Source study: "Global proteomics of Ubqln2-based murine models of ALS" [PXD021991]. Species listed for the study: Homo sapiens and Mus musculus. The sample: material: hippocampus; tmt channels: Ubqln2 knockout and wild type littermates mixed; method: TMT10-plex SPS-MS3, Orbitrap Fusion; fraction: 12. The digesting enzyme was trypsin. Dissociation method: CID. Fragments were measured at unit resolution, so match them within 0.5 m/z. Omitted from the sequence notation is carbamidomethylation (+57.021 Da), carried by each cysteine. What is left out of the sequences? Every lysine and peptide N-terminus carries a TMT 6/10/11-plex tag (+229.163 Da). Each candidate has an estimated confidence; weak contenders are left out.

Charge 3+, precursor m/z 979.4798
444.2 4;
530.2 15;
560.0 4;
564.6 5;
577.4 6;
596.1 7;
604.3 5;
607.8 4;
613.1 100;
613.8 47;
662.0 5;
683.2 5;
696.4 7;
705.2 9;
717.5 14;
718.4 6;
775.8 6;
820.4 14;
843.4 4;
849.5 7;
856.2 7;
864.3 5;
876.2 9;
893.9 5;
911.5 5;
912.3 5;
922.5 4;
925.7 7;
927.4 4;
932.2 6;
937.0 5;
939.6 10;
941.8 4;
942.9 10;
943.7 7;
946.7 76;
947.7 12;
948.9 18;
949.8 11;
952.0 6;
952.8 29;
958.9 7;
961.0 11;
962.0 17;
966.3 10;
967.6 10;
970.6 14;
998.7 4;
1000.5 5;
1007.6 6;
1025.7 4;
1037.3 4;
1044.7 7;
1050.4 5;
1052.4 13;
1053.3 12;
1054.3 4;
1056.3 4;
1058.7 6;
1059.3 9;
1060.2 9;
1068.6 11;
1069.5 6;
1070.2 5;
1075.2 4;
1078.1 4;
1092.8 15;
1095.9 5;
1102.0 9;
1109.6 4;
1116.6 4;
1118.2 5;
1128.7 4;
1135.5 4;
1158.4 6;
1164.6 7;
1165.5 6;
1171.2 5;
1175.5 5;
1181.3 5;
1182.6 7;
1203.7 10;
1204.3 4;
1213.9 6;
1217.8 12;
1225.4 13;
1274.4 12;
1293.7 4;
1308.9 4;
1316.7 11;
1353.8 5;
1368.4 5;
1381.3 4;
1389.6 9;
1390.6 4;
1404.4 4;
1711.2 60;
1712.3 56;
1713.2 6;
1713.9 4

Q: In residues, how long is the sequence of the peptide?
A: 21 residues in total.

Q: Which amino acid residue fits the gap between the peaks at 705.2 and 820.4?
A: They sit 115.2 apart, and that matches aspartate (D) (residue mass 115.0).

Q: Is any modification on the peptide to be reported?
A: No reportable modification.

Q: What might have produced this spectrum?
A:
  CLSDDMTPSSLCDPQLKPEER | 99%

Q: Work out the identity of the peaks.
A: 530.2 is y4+, 613.1 is y8++, 705.2 is b4+, 820.4 is b5+, 942.9 is y14++, 1000.5 is y6+, 1052.4 is b7+, 1059.3 is y16++, 1116.6 is y17++, 1128.7 is y7+, 1217.8 is y19++, 1274.4 is y20++

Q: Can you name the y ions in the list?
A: y4, y6, y7, y8, y14, y16, y17, y19 and y20.

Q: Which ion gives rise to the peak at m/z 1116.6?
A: m/z 1116.6 corresponds to y17++, i.e. the last 17 residues (DMTPSSLCDPQLKPEER), charge 2+.

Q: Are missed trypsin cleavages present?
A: Zero missed sites.